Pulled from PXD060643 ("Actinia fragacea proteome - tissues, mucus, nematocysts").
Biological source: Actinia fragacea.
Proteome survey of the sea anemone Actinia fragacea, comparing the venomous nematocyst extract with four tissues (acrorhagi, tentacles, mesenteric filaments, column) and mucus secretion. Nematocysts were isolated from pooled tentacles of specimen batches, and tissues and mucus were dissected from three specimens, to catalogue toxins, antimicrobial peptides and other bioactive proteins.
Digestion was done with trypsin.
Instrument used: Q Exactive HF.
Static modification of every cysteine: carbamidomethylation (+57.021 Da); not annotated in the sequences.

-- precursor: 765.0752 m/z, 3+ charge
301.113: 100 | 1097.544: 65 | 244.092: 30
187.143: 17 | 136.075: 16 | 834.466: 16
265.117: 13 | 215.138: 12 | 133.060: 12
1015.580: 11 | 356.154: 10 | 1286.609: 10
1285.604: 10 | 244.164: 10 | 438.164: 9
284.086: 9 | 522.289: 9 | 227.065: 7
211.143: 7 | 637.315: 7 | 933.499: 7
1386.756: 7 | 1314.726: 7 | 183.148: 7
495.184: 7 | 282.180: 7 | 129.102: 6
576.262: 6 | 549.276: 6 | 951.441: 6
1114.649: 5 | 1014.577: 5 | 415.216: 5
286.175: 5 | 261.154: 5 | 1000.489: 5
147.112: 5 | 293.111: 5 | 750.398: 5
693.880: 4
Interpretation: EYYGIPLAPLKDPVDTLFNK
Reliability: good, 90%
Competing matches: none found
Elemental formula: C109H165N23O31 | Explained intensity: 20% | Bonds covered: 6 of 19 | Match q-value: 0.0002 | Protein match: Glutathione S-transferase kappa (LOC116291424, A0A6P8HHN1) | Position in protein: 75-94 | Stretches of unproven order: E1-Y2, Y3-I5, P6-A8, P9-D12, P13-F18
Assigned peaks:
301.113: 100 "?" | 1097.544: 65 "?" | 244.092: 30 "?"
187.143: 17 "?" | 136.075: 16 "immonium Y" | 834.466: 16 "y15^2"
265.117: 13 "a2" | 215.138: 12 "?" | 133.060: 12 "?"
1015.580: 11 "?" | 356.154: 10 "?" | 1286.609: 10 "?"
1285.604: 10 "?" | 244.164: 10 "?" | 438.164: 9 "b3-H2O"
284.086: 9 "?" | 522.289: 9 "?" | 227.065: 7 "?"
211.143: 7 "?" | 637.315: 7 "?" | 933.499: 7 "y8"
1386.756: 7 "y12" | 1314.726: 7 "?" | 183.148: 7 "?"
495.184: 7 "b4-H2O" | 282.180: 7 "?" | 129.102: 6 "y1-H2O"
576.262: 6 "?" | 549.276: 6 "?" | 951.441: 6 "?"
1114.649: 5 "?" | 1014.577: 5 "?" | 415.216: 5 "?"
286.175: 5 "?" | 261.154: 5 "y2" | 1000.489: 5 "?"
147.112: 5 "y1" | 293.111: 5 "b2" | 750.398: 5 "?"
693.880: 4 "y12^2"